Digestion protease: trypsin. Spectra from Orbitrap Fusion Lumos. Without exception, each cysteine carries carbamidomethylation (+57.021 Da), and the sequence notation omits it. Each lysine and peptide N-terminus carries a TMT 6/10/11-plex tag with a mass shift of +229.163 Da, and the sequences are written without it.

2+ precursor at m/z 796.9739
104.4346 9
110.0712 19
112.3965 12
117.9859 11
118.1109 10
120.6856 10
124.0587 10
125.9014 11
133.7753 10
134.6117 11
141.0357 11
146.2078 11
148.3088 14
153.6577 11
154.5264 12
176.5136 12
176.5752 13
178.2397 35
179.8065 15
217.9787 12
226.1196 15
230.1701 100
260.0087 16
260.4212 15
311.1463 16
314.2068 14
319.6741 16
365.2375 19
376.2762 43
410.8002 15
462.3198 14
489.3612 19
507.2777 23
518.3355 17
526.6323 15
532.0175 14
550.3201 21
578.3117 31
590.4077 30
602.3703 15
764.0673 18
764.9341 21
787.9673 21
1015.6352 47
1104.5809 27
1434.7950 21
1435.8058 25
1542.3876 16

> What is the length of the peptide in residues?
11 residues long.

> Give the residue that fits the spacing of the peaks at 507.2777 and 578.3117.
The step is 71.0340; alanine (A) has residue mass 71.0371 and matches it.

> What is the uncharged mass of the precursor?
1591.933 Da = 2 × (m/z − 1.00728).

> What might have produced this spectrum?
YGGAPQSLTLK
Confidence: 99%

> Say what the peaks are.
226.1196 is int GAP | 230.1701 is intact tag | 365.2375 is a1 | 376.2762 is y1 | 489.3612 is y2 | 507.2777 is b3 | 550.3201 is a4 | 578.3117 is b4 | 590.4077 is y3 | 787.9673 is precursor-H2O++ | 1015.6352 is y7 | 1104.5809 is b9

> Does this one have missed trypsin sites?
Count: 0.